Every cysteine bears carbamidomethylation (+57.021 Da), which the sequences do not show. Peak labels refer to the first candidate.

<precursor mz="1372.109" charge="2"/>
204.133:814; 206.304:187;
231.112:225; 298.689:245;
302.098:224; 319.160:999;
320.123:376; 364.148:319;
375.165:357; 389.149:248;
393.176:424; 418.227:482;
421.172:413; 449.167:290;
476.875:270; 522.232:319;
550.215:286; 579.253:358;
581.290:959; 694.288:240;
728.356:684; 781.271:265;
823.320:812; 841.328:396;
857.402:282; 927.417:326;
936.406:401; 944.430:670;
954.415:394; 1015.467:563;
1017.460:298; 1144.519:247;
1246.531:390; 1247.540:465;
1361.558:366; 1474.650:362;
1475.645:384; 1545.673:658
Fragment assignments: y2 at 204.133; int(GDE) at 302.098; y3 at 319.160; int(FGD) at 320.123; int(SEF) at 364.148; b4-H2O at 375.165; int(LDC) at 389.149; b4 at 393.176; y4 at 418.227; int(TFGD) at 421.172; int(FGDE) at 449.167; b5-H2O at 522.232; b6-H2O at 579.253; y5 at 581.290; y6 at 728.356; b8-H2O at 823.320; b8 at 841.328; y7 at 857.402; b9-H2O at 936.406; y8 at 944.430; b9 at 954.415; y9 at 1015.467; y11 at 1246.531; y11 M+1 at 1247.540; y12 at 1361.558; y13 at 1474.650; y13 M+1 at 1475.645; y14 at 1545.673
Ranked matches:
1. AGYTFGDEIMIALDCAASEFYVDGK (prob. 0.99)
Modified residues: only the fixed ones
Share of listed intensity explained: 84%
Bond coverage: 15 of 24
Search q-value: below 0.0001
Protein: Enolase (eno, A5FN12)
Position in protein: 229-253
Species: Flavobacterium johnsoniae
Residues the ladder does not order: A1-T4, F5-E8, M10-I11, C15-A16, G24-K25

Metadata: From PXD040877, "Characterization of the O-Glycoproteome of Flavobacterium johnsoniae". Taxon: Flavobacterium johnsoniae UW101. The sample: strain: UW101; material: soluble fraction; extract: SDS-PAGE gel bands, trypsin digest. Protease used: trypsin. The data come from Orbitrap Fusion Lumos.